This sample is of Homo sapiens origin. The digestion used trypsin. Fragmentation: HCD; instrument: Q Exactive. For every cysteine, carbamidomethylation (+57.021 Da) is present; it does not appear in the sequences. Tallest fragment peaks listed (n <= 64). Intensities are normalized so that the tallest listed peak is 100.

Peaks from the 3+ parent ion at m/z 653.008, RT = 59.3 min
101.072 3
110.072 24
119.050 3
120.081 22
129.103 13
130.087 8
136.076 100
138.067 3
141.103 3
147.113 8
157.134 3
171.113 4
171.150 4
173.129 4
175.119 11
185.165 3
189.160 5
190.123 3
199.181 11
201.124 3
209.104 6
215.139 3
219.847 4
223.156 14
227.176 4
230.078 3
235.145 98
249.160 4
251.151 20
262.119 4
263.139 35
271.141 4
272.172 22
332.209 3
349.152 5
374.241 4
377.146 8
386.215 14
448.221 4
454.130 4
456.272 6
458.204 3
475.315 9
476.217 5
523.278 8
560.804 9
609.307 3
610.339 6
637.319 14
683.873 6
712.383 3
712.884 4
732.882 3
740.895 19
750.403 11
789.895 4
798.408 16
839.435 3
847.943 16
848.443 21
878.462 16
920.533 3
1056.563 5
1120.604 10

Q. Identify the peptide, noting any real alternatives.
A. YVVDGGFVK(gg)QLNHNPR, firm, 99%

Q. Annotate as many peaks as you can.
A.
* 101.072 = Imm-Q
* 110.072 = Imm-H
* 120.081 = Imm-F
* 136.076 = Imm-Y
* 175.119 = y(1)
* 230.078 = int. DGG
* 235.145 = a(2)
* 262.119 = int. GGF
* 263.139 = b(2)
* 272.172 = y(2)
* 377.146 = int. DGGF
* 386.215 = y(3)
* 523.278 = y(4)
* 560.804 = y(8)^2+
* 610.339 = y(9)^2+
* 637.319 = y(5)
* 683.873 = y(10)^2+
* 712.383 = y(11)^2+
* 712.884 = y(11)^2+ 13C
* 740.895 = y(12)^2+
* 750.403 = y(6)
* 789.895 = y(13)-17^2+
* 798.408 = y(13)^2+
* 839.435 = y(14)-17^2+
* 847.943 = y(14)^2+
* 848.443 = y(14)^2+ 13C
* 878.462 = y(7)
* 1120.604 = y(8)

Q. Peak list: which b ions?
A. b2.